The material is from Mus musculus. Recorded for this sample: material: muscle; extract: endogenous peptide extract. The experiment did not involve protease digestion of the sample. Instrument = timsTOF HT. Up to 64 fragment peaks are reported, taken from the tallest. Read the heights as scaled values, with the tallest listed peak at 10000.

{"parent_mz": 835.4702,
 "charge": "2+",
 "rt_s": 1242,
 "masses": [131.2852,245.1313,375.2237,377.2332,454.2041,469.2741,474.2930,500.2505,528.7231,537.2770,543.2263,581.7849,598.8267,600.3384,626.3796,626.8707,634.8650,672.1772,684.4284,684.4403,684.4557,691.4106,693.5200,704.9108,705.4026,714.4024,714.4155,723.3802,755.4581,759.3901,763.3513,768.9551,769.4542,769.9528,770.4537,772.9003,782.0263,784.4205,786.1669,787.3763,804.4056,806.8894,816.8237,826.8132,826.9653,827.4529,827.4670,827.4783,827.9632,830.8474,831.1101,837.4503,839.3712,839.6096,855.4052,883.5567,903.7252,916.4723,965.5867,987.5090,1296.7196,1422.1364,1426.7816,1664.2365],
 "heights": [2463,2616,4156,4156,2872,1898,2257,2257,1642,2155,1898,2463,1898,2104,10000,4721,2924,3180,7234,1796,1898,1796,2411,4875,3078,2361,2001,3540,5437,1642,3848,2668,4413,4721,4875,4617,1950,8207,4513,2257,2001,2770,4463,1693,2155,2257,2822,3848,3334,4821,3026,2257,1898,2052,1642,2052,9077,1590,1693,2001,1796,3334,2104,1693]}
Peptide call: KDMANQVKAPLVLKD, secure, 99%
PTMs: none; Elemental formula: C73H128N20O22S; Theoretical neutral mass: 1668.9233 Da; Precursor error: +1.5 ppm; Explained intensity: 32%; Backbone bonds with an ion: 8 of 14; Protein match: Parkinson disease protein 7 homolog (Park7, Q99LX0); Position in protein: 175-189; Measured neutral mass: 1668.926 Da
Assigned peaks: y3 = 375.22 | y4 = 474.29 | y6 = 684.43 | y7 = 755.46 | y8 = 883.56 | y13 = 1426.78 | b7 = 787.38 | b11^2 = 598.83 | b13^2 = 704.91 | b14^2 = 768.96 | y9-NH3 = 965.59 | y13-NH3^2 = 705.40 | b5-NH3 = 543.23 | parent-NH3^2 = 826.97 | b14^2 M+1 = 769.45 | b14^2 M+2 = 769.95 | b14^2 M+3 = 770.45 | parent-NH3^2 M+1 = 827.47 | parent-NH3^2 M+2 = 827.96